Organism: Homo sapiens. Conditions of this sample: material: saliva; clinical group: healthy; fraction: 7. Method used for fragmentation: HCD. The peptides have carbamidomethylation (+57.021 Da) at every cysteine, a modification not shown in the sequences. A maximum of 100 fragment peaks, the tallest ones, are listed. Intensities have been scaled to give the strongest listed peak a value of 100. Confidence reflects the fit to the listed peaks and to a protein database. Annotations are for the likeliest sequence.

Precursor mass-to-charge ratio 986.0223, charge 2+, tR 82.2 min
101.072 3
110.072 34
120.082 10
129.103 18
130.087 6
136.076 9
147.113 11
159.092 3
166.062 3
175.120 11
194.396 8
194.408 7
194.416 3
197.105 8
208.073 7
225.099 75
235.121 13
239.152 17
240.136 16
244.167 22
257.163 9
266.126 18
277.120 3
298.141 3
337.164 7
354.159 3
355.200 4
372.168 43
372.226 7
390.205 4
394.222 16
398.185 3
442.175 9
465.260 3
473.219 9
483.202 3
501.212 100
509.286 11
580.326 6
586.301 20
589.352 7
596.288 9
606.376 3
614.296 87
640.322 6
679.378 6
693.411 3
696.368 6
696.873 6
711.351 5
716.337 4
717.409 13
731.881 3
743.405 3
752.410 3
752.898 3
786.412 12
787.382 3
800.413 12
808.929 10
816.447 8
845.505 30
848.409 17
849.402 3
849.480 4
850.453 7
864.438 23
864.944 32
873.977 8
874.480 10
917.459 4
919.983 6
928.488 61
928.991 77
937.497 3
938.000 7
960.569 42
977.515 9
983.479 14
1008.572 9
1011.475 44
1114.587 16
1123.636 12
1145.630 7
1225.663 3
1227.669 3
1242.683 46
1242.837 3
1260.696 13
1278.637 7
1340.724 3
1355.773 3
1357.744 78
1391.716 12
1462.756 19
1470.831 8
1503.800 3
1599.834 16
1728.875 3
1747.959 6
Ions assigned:
| m/z | ion |
|---|---|
| 501.212 | b4 |
| 614.296 | b5 |
| 1357.744 | y12 |
| 928.991 | b16++ isotope |
| 225.099 | b2 |
| 928.488 | b16++ |
| 1011.475 | b8 |
| 372.168 | b3 |
| 960.569 | y9 |
| 110.072 | Imm-H |
| 864.944 | b15++ isotope |
| 864.438 | b15++ |
| 244.167 | y2 |
| 586.301 | a5 |
| 1462.756 | b13 |
| 266.126 | internal-HQ |
| 848.409 | b7 |
| 394.222 | internal-HQK |
| 983.479 | a8 |
| 235.121 | internal-PH |
| 1260.696 | y11 |
| 800.413 | b14++ |
| 1391.716 | b12 |
| 1123.636 | y10 |
| 509.286 | y4 |
| 874.480 | y15++ isotope |
| 120.082 | Imm-F |
| 257.163 | internal-QK |
| 473.219 | a4 |
| 596.288 | b5-H2O |
| 977.515 | precursor-NH3++ |
| 136.076 | Imm-Y |
| 1470.831 | y13 |
| 873.977 | y15++ |
| 197.105 | a2 |
| 1278.637 | b11 |
| 372.226 | y3 |
| 337.164 | internal-AHQ |
| 589.352 | internal-PGLLAH |
| 696.873 | b12++ isotope |
| 679.378 | y12++ |
| 696.368 | b12++ |
| 919.983 | b16-NH3++ |
| 580.326 | y5 |
| 711.351 | b6 |
| 355.200 | y3-NH3 |
| 390.205 | internal-FEL |
| 1340.724 | y12-NH3 |
| 731.881 | b13++ |
| 693.411 | y6 |
| 465.260 | internal-AHQK |
| 354.159 | b3-H2O |
| 277.120 | internal-FE |
| 483.202 | b4-H2O |
| 398.185 | internal-PHY |
| 101.072 | Imm-Q |
Candidate sequences:
* SHFELPHYPGLLAHQKP	confident
PTMs: none
Calculated mass: 1970.0163 Da
Intensity explained: 75%
Source protein: Mucin-7 (MUC7, Q8TAX7)
Position in protein: 41-57
Organism: Homo sapiens
Residues whose order the peaks leave open: S1-H2, P9-L11